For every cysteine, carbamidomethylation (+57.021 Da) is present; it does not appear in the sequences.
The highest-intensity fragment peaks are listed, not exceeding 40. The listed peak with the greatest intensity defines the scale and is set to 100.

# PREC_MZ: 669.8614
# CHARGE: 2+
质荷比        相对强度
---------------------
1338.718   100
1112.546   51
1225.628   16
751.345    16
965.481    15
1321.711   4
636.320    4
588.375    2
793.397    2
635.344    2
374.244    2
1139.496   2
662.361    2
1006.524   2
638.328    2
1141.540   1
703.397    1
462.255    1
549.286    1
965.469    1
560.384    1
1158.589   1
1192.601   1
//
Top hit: ILFK(hib)DSSSVEK
Confidence in the match: 90%
Elemental formula: C60H99N13O21
Calculated mass: 1337.7078 Da
Intensity explained: 91%
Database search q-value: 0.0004
Organism: Mus musculus
Peptide ends: one end was not made by the enzyme
Residues whose order the peaks leave open: S8-E10
Annotation: 462.255 y4, 549.286 y5, 636.320 y6, 751.345 y7, 965.481 y8, 1112.546 y9, 1225.628 y10, 374.244 b3, 588.375 b4, 703.397 b5, 1192.601 b10, 1338.718 p

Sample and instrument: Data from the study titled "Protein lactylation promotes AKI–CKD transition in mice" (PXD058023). The sample derives from Mus musculus. Recorded for this sample: material: kidney. The proteins underwent trypsin digestion. MS/MS acquired on timsTOF Pro. Fragments with a clear isotope pattern were recalculated as singly charged ions.